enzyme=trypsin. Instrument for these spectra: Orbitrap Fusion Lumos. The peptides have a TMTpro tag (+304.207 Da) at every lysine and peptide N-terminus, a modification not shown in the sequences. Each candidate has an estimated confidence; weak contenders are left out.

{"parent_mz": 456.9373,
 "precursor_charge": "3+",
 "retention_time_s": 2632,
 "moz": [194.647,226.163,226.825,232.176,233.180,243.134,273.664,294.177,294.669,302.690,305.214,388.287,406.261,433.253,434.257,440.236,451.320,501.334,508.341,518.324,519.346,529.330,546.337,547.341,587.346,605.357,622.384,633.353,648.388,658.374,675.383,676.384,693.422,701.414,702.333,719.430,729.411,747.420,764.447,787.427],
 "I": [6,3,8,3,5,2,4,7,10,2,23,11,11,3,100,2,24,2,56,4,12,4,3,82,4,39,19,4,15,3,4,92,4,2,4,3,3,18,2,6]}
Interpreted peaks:
y(1) 451.320
y(1)^2+ 226.163
y(2) 508.341
y(3) 622.384
y(4) 693.422
b(1) 434.257
b(2) 547.341
b(3) 676.384
b(4) 747.420
y(3)-NH3 605.357
b(2)-H2O 529.330
b(3)-H2O 658.374
b(4)-H2O 729.411
a(1) 406.261
a(2) 519.346
a(3) 648.388
a(4) 719.430
internal LE 243.134
tag ion 305.214
Candidate: ELEANGK
Probability: 99%
PTMs: only the fixed ones | Chemical formula: C47[13C]14H103N11[15N]4O19 | Calculated mass: 1367.7906 Da | Mass error: -0.4 ppm | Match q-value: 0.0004 | Measured neutral mass: 1367.790 Da